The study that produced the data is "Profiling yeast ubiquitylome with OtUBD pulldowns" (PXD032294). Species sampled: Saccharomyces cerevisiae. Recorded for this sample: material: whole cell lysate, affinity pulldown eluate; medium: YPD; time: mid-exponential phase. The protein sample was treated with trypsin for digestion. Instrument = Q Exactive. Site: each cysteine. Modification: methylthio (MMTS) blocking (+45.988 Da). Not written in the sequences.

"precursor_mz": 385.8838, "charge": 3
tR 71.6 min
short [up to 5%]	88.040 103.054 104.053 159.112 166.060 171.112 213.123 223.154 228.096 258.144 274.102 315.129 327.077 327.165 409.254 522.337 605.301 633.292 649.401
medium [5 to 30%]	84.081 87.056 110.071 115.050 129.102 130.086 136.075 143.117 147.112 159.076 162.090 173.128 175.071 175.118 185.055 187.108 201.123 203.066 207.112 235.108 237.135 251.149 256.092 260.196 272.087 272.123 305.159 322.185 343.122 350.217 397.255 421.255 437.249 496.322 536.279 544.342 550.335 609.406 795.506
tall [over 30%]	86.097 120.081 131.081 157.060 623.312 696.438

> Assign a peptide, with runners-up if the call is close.
SDSAVSIVHLK
ID confidence: almost certain, 99%
Lower-ranked matches: none

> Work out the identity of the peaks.
| m/z | ion |
|---|---|
| 147.112 | y1 |
| 260.196 | y2 |
| 397.255 | y3 |
| 496.322 | y4 |
| 609.406 | y5 |
| 696.438 | y6 |
| 795.506 | y7 |
| 203.066 | b2 |
| 129.102 | y1-H2O |
| 130.086 | y1-NH3 |
| 185.055 | b2-H2O |
| 272.087 | b3-H2O |
| 343.122 | b4-H2O |
| 175.071 | a2 |
| 256.092 | int. DSA-H2O |
| 258.144 | int. SAV |
| 274.102 | int. DSA |
| 350.217 | int. IVH |
| 437.249 | int. SIVH |
| 84.081 | imm. K-NH3 |
| 86.097 | imm. L/I |
| 88.040 | imm. D |
| 110.071 | imm. H |

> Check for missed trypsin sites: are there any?
No, none.

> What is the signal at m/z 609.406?
You are looking at y5 at m/z 609.406, which corresponds to the last 5 residues (IVHLK), charge 1+.

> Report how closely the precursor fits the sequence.
Calculated m/z 385.8838 implies an error of 0.0 ppm.

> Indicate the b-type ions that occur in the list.
b2.